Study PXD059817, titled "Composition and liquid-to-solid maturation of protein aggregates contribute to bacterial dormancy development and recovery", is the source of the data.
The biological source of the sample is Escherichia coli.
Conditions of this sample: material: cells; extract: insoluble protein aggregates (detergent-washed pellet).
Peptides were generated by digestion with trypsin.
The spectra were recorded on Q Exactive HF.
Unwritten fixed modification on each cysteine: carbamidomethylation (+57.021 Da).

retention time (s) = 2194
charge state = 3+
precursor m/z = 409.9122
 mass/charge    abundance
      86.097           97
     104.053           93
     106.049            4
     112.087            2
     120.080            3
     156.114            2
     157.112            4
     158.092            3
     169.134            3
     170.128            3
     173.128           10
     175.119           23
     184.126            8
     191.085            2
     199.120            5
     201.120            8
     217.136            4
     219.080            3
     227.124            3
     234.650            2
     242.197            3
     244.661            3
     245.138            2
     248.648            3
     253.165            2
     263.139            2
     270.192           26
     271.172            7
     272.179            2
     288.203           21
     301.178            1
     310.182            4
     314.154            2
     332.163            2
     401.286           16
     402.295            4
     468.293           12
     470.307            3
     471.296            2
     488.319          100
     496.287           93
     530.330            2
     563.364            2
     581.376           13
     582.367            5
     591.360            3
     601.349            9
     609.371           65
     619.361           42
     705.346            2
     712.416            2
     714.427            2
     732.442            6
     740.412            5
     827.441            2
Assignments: 488.32 -> y4; 86.10 -> Imm-L/I; 496.29 -> b4; 104.05 -> Imm-M; 609.37 -> b5; 619.36 -> y5; 270.19 -> b2; 175.12 -> y1; 288.20 -> y2; 401.29 -> y3; 581.38 -> a5; 468.29 -> a4; 601.35 -> y5-H2O; 184.13 -> b3^2; 271.17 -> y2-NH3; 732.44 -> y6; 740.41 -> b6; 310.18 -> y5^2; 219.08 -> internal-MS; 591.36 -> b5-H2O; 242.20 -> a2; 244.66 -> y4^2; 158.09 -> y1-NH3; 248.65 -> b4^2; 470.31 -> y4-H2O; 253.17 -> b2-NH3; 112.09 -> Imm-R-NH3; 471.30 -> y4-NH3; 314.15 -> internal-LMS-H2O; 191.09 -> internal-MS-CO; 714.43 -> y6-H2O; 827.44 -> b7; 712.42 -> a6; 332.16 -> internal-LMS; 301.18 -> y5-H2O^2
Possible sequences:
1. RLPELMSLLR	0.99
Modifications: none; Chemical formula: C54H98N16O14S; Monoisotopic mass: 1226.7169 Da; Intensity explained: 91%; Organism: Escherichia coli; Neutral mass: 1226.715 Da; Residues whose order the peaks leave open: R1-L2